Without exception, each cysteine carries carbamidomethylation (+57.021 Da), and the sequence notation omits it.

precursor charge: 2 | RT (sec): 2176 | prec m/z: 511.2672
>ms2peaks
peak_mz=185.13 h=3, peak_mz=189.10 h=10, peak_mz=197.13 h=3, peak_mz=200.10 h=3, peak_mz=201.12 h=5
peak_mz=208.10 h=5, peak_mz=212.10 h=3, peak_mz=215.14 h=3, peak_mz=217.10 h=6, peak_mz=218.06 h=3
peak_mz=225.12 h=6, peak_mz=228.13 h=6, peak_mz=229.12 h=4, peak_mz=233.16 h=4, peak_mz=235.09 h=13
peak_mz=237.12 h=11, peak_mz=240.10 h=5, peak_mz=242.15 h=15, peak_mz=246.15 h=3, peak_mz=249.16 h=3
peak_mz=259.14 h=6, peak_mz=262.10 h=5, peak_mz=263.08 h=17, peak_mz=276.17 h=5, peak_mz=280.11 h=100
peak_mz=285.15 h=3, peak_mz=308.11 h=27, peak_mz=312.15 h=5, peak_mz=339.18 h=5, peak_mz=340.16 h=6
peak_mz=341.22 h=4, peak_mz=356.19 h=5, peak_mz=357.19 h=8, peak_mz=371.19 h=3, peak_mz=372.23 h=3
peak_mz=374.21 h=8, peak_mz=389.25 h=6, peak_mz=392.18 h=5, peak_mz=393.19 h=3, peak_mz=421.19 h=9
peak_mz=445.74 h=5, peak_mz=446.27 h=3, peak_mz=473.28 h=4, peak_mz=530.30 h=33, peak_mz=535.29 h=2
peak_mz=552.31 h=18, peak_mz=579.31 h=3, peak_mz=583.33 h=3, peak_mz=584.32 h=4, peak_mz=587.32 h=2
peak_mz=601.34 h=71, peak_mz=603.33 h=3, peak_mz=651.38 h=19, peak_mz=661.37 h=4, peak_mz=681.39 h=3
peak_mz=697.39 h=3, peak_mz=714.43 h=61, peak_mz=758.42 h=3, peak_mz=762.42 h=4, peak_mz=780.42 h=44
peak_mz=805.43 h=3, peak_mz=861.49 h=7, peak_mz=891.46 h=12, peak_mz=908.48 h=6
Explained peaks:
246.15: y2 +AR
374.21: y3 +Q
473.28: y4 +V
530.30: y5 +G
601.34: y6 +A
714.43: y7 +I
861.49: y8 +F
308.11: b2 +CF
421.19: b3 +I
357.19: y3-NH3
697.39: y7-NH3
280.11: a2
393.19: a3
185.13: int IA
200.10: int QA
228.13: int VQ
242.15: int IAG
285.15: int GVQ
341.22: int IAGV
356.19: int AGVQ
Ranking:
- CFIAGVQAR (confident)
PTMs: only the fixed ones; Calculated monoisotopic mass: 1020.5175 Da; Explained intensity: 56%; Cleavages seen: 7 of 8; Protein: Uncharacterized protein (LMXM_36_5130, E9ATU7); Measured neutral mass: 1020.520 Da

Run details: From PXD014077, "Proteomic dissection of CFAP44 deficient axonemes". The specimen is from Leishmania mexicana MHOM/GT/2001/U1103. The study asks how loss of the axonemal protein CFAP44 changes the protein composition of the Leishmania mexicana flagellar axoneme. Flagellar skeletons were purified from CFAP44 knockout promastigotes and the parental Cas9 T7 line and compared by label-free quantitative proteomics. Experimental condition: strain: MHOM/GT/2001/U1103 Cas9 T7; material: flagellar skeletons (axonemes) of promastigotes; genotype: parental (Cas9 T7); extract: detergent- and salt-insoluble flagellar skeleton fraction. The protease here was trypsin. Fragmentation was carried out by HCD, with Q Exactive as the instrument.